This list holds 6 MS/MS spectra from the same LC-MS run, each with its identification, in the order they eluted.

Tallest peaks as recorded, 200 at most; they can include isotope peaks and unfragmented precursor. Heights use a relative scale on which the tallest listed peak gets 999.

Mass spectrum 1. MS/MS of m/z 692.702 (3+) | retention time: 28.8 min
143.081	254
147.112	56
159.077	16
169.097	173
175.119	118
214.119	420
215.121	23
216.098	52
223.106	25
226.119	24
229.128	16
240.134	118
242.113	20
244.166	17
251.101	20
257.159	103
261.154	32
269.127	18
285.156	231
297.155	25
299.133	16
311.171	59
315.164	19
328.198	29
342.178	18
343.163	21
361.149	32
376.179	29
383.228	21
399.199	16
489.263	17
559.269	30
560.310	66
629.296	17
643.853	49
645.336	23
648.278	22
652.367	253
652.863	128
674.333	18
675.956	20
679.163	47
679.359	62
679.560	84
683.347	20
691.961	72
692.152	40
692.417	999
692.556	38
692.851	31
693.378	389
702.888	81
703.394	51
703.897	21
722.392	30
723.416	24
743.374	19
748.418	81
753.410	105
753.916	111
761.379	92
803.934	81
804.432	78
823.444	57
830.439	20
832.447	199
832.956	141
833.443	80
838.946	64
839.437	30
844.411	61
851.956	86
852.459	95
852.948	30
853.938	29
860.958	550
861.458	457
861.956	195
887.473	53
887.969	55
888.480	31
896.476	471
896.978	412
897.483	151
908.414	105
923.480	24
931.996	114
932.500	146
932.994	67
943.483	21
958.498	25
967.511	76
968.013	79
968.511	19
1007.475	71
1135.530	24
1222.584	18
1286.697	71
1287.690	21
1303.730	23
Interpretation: AAAAAGGTTTPSGPTVPSHLRR, probability 99%
Elemental formula: C87H146N30O29
Matched peaks: 143.081 = b_2; 159.077 = internal GT; 175.119 = y_1; 214.119 = b_3; 215.121 = b_3 isotope; 216.098 = internal GGT; 242.113 = internal PSG; 257.159 = a_4; 285.156 = b_4; 343.163 = internal TPSG; 383.228 = y_6 2+; 643.853 = y_12-NH3 2+; 652.367 = y_12 2+; 652.863 = y_12 2+ isotope; 702.888 = y_13 2+; 703.394 = y_13 2+ isotope; 703.897 = y_13 2+ 2nd isotope; 748.418 = y_6-NH3; 753.410 = y_14 2+; 753.916 = y_14 2+ isotope; 803.934 = y_15 2+; 804.432 = y_15 2+ isotope; 823.444 = y_16-H2O 2+; 832.447 = y_16 2+; 832.956 = y_16 2+ isotope; 851.956 = y_17-H2O 2+; 852.459 = y_17-H2O 2+ isotope; 860.958 = y_17 2+; 861.458 = y_17 2+ isotope; 861.956 = y_17 2+ 2nd isotope; 887.473 = y_18-H2O 2+; 887.969 = y_18-H2O 2+ isotope; 896.476 = y_18 2+; 896.978 = y_18 2+ isotope; 897.483 = y_18 2+ 2nd isotope; 923.480 = y_19-NH3 2+; 931.996 = y_19 2+; 932.500 = y_19 2+ isotope; 932.994 = y_19 2+ 2nd isotope; 967.511 = y_20 2+; 968.013 = y_20 2+ isotope; 968.511 = y_20 2+ 2nd isotope; 1286.697 = y_12-NH3; 1287.690 = y_12-NH3 isotope; 1303.730 = y_12

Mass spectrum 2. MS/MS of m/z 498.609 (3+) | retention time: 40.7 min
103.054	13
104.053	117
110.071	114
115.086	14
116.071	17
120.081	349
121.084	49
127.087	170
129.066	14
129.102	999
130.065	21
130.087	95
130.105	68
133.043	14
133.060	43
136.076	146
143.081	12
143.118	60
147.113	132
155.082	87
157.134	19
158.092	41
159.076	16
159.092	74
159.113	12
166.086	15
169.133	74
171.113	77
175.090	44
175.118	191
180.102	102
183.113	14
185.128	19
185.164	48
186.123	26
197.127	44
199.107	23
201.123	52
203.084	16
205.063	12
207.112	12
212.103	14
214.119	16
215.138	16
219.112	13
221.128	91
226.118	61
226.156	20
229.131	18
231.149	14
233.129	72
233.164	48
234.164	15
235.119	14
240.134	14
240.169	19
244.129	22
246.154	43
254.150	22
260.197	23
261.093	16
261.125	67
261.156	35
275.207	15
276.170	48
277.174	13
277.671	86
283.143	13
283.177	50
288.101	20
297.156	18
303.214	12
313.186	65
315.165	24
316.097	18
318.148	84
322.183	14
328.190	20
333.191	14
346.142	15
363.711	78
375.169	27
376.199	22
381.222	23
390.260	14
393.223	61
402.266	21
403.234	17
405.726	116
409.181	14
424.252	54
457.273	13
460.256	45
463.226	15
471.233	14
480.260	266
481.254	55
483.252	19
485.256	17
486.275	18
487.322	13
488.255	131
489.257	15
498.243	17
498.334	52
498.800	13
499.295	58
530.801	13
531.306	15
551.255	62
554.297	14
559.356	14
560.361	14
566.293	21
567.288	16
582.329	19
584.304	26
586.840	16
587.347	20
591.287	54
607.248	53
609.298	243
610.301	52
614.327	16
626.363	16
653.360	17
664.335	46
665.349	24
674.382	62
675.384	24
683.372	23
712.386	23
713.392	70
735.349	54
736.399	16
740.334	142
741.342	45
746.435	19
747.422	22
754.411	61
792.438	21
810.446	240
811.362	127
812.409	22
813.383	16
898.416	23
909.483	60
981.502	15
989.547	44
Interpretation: IM(ox)GIGPVPSSHAALK, probability 99%
Elemental formula: C66H112N18O19S
Matched peaks: 104.053 = immonium M; 110.071 = immonium H; 129.102 = y_1-H2O; 130.087 = y_1-NH3; 130.105 = y_1-H2O isotope; 147.113 = y_1; 197.127 = b_2-CH4SO; 233.129 = a_2; 254.150 = b_3-CH4SO; 260.197 = y_2; 261.125 = b_2; 318.148 = b_3; 375.169 = internal M(ox)GIG; 402.266 = y_4; 405.726 = y_8 2+; 409.181 = internal PSSH; 424.252 = b_5-CH4SO; 460.256 = a_5; 488.255 = b_5; 489.257 = b_5 isotope; 551.255 = internal PSSHAA; 567.288 = b_6-H2O; 626.363 = y_6; 665.349 = b_14-H2O 2+; 713.392 = y_7; 792.438 = y_8-H2O; 810.446 = y_8; 989.547 = y_10-NH3
Looks chimeric with: TPGKEAVAMESFAR/3 at m/z 498.59, with 175.118 = y_1; 199.107 = b_2; 246.154 = y_2; 393.223 = y_3; 584.304 = b_6; 609.298 = y_5; 683.372 = b_7; 740.334 = y_6; 754.411 = b_8

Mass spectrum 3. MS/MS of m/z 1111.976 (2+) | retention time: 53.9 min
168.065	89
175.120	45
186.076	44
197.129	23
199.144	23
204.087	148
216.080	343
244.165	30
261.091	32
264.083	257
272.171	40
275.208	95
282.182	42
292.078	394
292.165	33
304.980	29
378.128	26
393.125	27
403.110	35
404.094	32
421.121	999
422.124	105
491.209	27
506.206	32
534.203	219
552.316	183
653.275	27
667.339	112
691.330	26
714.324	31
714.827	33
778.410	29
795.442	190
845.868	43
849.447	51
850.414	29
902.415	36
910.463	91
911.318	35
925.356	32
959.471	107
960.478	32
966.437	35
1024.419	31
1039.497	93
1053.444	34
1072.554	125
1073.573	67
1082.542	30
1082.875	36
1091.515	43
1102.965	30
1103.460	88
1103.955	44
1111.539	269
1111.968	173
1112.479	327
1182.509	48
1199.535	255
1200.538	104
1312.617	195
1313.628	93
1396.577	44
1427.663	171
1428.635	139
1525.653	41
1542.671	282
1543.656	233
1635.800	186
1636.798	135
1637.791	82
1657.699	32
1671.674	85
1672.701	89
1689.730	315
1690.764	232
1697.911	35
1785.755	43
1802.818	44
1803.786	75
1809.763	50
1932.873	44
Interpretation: C(cam)MELFDDIC(cam)EDKDNYKK, probability 99%
Elemental formula: C93H143N23O34S3
Matched peaks: 261.091 = internal ME; 264.083 = a_2; 275.208 = y_2; 292.078 = b_2; 292.165 = internal YK; 378.128 = internal FDD; 393.125 = a_3; 403.110 = b_3-H2O; 421.121 = b_3; 422.124 = b_3 isotope; 491.209 = internal LFDD; 506.206 = a_4; 534.203 = b_4; 552.316 = y_4; 667.339 = y_5; 714.324 = y_11 2+; 714.827 = y_11 2+ isotope; 778.410 = y_6-NH3; 795.442 = y_6; 910.463 = y_7; 911.318 = b_7; 966.437 = y_15 2+; 1024.419 = b_8; 1039.497 = y_8; 1102.965 = p-H2O 2+; 1103.460 = p-NH3 2+; 1103.955 = p-NH3 2+ isotope; 1111.968 = p 2+; 1112.479 = p 2+ isotope; 1182.509 = y_9-NH3; 1199.535 = y_9; 1200.538 = y_9 isotope; 1312.617 = y_10; 1313.628 = y_10 isotope; 1427.663 = y_11; 1525.653 = y_12-NH3; 1542.671 = y_12; 1672.701 = y_13-NH3; 1689.730 = y_13; 1802.818 = y_14

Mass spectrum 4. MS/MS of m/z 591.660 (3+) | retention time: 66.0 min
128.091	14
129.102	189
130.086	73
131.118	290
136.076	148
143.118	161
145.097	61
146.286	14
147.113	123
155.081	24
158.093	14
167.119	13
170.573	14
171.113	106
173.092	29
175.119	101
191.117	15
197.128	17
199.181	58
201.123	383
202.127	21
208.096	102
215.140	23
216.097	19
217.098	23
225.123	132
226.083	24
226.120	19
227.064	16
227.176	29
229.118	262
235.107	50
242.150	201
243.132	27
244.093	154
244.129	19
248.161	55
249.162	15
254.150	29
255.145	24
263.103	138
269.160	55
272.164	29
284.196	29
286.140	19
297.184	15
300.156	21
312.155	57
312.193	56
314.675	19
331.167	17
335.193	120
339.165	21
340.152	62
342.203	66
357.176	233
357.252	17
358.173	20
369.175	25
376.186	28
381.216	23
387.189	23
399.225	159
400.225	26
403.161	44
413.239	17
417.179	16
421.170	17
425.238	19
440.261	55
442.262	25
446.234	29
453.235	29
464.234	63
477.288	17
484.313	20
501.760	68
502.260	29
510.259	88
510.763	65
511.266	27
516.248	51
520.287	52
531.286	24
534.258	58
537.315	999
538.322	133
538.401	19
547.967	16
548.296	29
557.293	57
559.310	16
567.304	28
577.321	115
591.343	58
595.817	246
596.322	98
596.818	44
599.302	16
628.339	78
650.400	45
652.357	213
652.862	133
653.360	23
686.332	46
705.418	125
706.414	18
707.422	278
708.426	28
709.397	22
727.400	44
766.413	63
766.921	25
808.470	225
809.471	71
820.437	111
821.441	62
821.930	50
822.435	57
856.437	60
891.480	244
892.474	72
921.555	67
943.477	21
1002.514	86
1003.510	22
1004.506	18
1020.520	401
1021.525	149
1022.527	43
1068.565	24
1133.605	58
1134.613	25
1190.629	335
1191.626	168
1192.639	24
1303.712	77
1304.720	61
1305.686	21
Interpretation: LQDILGIEADKLESTK, probability 99%
Elemental formula: C77H133N19O28
Matched peaks: 129.102 = y_1-H2O; 130.086 = y_1-NH3; 147.113 = y_1; 225.123 = b_2-NH3; 242.150 = b_2; 248.161 = y_2; 249.162 = y_2 isotope; 284.196 = internal ILG; 300.156 = internal GIE; 335.193 = y_3; 339.165 = b_3-H2O; 340.152 = b_3-NH3; 342.203 = internal DIL; 357.176 = b_3; 399.225 = internal DILG; 400.225 = internal DILG isotope; 413.239 = internal LGIE; 453.235 = b_4-NH3; 464.234 = y_4; 501.760 = y_9-H2O 2+; 502.260 = y_9-H2O 2+ isotope; 559.310 = y_5-H2O; 567.304 = y_10 2+; 577.321 = y_5; 595.817 = y_11 2+; 596.322 = y_11 2+ isotope; 652.357 = y_12 2+; 652.862 = y_12 2+ isotope; 653.360 = y_12 2+ 2nd isotope; 705.418 = y_6; 766.413 = y_14 2+; 766.921 = y_14 2+ isotope; 820.437 = y_7; 821.441 = y_7 isotope; 821.930 = y_15-NH3 2+; 822.435 = y_15-NH3 2+ isotope; 891.480 = y_8; 1002.514 = y_9-H2O; 1003.510 = y_9-H2O isotope; 1004.506 = y_9-H2O 2nd isotope; 1020.520 = y_9; 1021.525 = y_9 isotope; 1022.527 = y_9 2nd isotope; 1068.565 = b_10; 1133.605 = y_10; 1134.613 = y_10 isotope; 1190.629 = y_11; 1191.626 = y_11 isotope; 1192.639 = y_11 2nd isotope; 1303.712 = y_12; 1304.720 = y_12 isotope
Looks chimeric with: FDLTGIPPAPR/2 at m/z 592.33, with 175.119 = y_1; 263.103 = b_2; 376.186 = b_3; 440.261 = y_4; 534.258 = b_5; 537.315 = y_5; 650.400 = y_6; 707.422 = y_7; 808.470 = y_8; 921.555 = y_9

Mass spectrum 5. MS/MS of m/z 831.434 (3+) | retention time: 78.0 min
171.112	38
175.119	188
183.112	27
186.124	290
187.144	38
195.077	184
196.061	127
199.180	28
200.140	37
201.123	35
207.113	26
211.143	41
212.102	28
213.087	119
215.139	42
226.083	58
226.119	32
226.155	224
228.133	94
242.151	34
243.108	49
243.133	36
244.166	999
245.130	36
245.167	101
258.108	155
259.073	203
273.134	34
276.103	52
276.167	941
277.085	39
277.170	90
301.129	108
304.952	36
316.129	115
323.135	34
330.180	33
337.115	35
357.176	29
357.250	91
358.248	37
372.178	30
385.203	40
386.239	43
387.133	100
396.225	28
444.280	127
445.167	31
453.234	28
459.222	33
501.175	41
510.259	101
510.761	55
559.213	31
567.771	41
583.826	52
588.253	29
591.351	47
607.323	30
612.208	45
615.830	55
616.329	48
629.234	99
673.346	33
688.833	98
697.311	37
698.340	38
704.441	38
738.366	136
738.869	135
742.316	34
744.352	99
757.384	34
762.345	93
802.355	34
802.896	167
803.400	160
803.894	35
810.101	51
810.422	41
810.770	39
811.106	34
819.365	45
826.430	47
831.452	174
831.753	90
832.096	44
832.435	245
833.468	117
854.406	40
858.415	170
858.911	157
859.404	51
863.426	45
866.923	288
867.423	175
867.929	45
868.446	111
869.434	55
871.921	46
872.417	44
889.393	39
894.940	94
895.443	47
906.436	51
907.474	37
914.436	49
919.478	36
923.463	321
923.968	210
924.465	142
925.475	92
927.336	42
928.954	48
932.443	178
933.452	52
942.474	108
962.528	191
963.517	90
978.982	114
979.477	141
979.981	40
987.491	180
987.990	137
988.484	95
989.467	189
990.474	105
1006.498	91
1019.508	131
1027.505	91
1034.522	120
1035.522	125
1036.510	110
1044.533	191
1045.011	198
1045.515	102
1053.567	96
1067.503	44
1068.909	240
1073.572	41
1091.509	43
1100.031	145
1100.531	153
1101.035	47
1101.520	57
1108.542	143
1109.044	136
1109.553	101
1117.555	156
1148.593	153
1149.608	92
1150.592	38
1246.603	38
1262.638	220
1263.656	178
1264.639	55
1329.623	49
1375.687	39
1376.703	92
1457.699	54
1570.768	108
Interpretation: KGSINM(ox)DGLGKINWEELFSLPK, probability 99%
Elemental formula: C112H178N28O34S
Matched peaks: 186.124 = b_2; 226.155 = y_2-H2O; 228.133 = internal GLG; 244.166 = y_2; 245.167 = y_2 isotope; 357.250 = y_3; 372.178 = internal EEL; 386.239 = b_4; 444.280 = y_4; 559.213 = internal NWEE; 591.351 = y_5; 607.323 = b_12-NH3 2+; 615.830 = b_12 2+; 616.329 = b_12 2+ isotope; 704.441 = y_6; 757.384 = b_14-NH3 2+; 762.345 = b_7; 810.101 = p-CH4SO 3+; 819.365 = b_8; 833.468 = y_7; 868.446 = b_9-CH4SO; 894.940 = b_16 2+; 895.443 = b_16 2+ isotope; 914.436 = b_9-H2O; 925.475 = b_10-CH4SO; 932.443 = b_9; 933.452 = b_9 isotope; 942.474 = b_17-H2O 2+; 962.528 = y_8; 989.467 = b_10; 990.474 = b_10 isotope; 1045.011 = y_18-H2O 2+; 1045.515 = y_18-H2O 2+ isotope; 1053.567 = b_11-CH4SO; 1117.555 = b_11; 1148.593 = y_9; 1262.638 = y_10

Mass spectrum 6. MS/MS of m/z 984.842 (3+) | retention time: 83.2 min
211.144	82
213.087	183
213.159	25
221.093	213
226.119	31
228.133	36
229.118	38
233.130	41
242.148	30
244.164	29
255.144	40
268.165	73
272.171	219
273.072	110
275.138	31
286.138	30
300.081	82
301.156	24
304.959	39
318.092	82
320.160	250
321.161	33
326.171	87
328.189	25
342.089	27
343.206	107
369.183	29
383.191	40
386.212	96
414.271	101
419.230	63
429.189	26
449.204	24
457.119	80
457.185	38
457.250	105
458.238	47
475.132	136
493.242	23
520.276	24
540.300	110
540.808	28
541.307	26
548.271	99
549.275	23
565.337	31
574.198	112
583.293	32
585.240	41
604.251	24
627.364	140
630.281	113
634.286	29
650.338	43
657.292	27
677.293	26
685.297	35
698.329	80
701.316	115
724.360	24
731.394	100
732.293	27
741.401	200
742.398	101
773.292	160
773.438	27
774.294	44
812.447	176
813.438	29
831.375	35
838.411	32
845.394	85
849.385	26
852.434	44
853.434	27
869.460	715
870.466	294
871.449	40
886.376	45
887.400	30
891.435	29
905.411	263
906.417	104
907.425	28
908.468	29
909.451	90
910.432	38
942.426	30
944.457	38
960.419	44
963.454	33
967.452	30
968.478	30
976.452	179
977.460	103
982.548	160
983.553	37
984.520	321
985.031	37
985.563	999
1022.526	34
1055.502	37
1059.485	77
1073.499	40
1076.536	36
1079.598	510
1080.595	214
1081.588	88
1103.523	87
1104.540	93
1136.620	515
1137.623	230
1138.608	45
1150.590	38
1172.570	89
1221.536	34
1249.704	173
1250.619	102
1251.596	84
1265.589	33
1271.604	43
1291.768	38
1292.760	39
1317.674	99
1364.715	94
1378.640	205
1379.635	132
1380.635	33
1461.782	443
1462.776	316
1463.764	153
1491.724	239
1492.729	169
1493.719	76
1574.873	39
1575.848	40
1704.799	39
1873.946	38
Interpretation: GYVVEVFDGHFQLPDLGPIGANGLANPR, probability 99%
Elemental formula: C135H202N36O39
Matched peaks: 211.144 = internal LP; 213.087 = internal PD; 221.093 = b_2; 229.118 = internal VE; 242.148 = internal QL; 255.144 = y_2-NH3; 268.165 = internal LGP; 272.171 = y_2; 286.138 = internal DLG; 320.160 = b_3; 321.161 = b_3 isotope; 326.171 = internal LPD; 328.189 = internal VVE; 369.183 = y_3-NH3; 383.191 = internal PDLG; 386.212 = y_3; 419.230 = b_4; 457.185 = internal FDGH; 457.250 = y_4; 520.276 = a_5; 540.300 = y_11 2+; 548.271 = b_5; 549.275 = b_5 isotope; 627.364 = y_6; 731.394 = y_15 2+; 741.401 = y_7; 742.398 = y_7 isotope; 812.447 = y_8; 852.434 = y_9-NH3; 853.434 = y_9-NH3 isotope; 869.460 = y_9; 870.466 = y_9 isotope; 891.435 = b_8-H2O; 909.451 = b_8; 982.548 = y_10; 983.553 = y_10 isotope; 1022.526 = y_20 2+; 1079.598 = y_11; 1080.595 = y_11 isotope; 1103.523 = b_10; 1136.620 = y_12; 1137.623 = y_12 isotope; 1249.704 = y_13; 1364.715 = y_14; 1378.640 = b_12; 1379.635 = b_12 isotope; 1380.635 = b_12 2nd isotope; 1461.782 = y_15; 1462.776 = y_15 isotope; 1491.724 = b_13; 1492.729 = b_13 isotope; 1574.873 = y_16; 1873.946 = b_17

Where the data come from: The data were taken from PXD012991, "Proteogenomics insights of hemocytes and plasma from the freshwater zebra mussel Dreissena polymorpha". Species of origin: Dreissena polymorpha. The digestion used trypsin. Instrument: Q Exactive.